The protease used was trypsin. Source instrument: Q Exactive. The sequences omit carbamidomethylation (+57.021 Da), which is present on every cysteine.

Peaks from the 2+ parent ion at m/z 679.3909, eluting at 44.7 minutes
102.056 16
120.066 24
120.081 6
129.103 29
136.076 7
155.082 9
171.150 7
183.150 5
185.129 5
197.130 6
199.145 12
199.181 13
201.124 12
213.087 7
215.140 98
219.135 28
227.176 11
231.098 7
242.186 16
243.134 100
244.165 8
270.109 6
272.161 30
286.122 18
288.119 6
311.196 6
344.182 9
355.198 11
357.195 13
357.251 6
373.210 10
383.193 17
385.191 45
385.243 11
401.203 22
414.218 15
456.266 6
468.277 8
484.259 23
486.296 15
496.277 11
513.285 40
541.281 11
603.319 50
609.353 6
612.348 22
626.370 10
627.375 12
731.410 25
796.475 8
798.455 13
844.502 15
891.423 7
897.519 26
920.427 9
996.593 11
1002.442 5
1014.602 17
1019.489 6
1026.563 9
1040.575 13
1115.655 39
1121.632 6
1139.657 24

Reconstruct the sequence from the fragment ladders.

Precursor m/z 679.3909, charge 2+, neutral mass 1356.767 Da.

Series: y; read from: C-terminus; start: water plus a proton (19.018):
y1 120.066: +101.048 = T
y2 219.135: +99.069 = V
y? 603.319: +384.184 = a gap of unknown composition
y? 731.410: +128.091 = K
y? 844.502: +113.092 = L/I
y? 1014.602: +170.100 = a gap, perhaps A + V, or G + L/I
y? 1115.655: +101.053 = T
Subtracting the last y ion from MH+: 242.12 = a gap, perhaps E + L/I, or K + N, or N + Q

We read the b series from the N-terminus, starting from a proton (1.007):
b2 243.134: +242.127 = a gap, perhaps E + L/I, or K + N
b3 344.182: +101.048 = T
b4 401.203: +57.021 = G
b6 627.375: +226.172 = a mass that would fit L/I + L/I
b? 1040.575: +413.200 = a gap of unknown composition
b? 1139.657: +99.082 = V
Delta (MH+ - H2O - last b): 200.11 = a gap, perhaps L/I + S, or T + V

The complement of y 844.502 lies 113.08 from b 401.203: L/I
The complement of y 603.319 lies 285.11 from b 1040.575: a gap of unknown composition

Putting the steps together: <gap 242.127>TGLLK<gap 285.11>VVT. This is not a full sequence. Any L could be I.

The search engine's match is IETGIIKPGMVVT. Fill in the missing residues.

IE weighs 242.127, for the gap of 242.127.
PGM weighs 285.115, for the gap of 285.11.
Its calculated mass is 1356.769 Da, and the precursor gives 1356.767.

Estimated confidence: 99%
Assignments: 102.056 [y1-H2O]; 120.066 [y1]; 155.082 [internal PG]; 171.150 [internal VV-CO]; 199.145 [internal VV]; 199.181 [internal II-CO]; 201.124 [y2-H2O]; 213.087 [internal ET-H2O]; 215.140 [a2]; 219.135 [y2]; 227.176 [internal II]; 231.098 [internal ET]; 242.186 [internal IK]; 243.134 [b2]; 270.109 [internal ETG-H2O]; 272.161 [internal TGI]; 286.122 [internal PGM]; 288.119 [internal ETG]; 344.182 [b3]; 373.210 [a4]; 383.193 [b4-H2O]; 385.191 [internal PGMV]; 385.243 [internal TGII]; 401.203 [b4]; 414.218 [internal KPGM]; 484.259 [internal PGMVV]; 496.277 [b5-H2O]; 603.319 [y6]; 609.353 [b6-H2O]; 627.375 [b6]; 731.410 [y7]; 844.502 [y8]; 996.593 [y10-H2O]; 1014.602 [y10]; 1040.575 [b10]; 1115.655 [y11]; 1121.632 [b11-H2O]; 1139.657 [b11]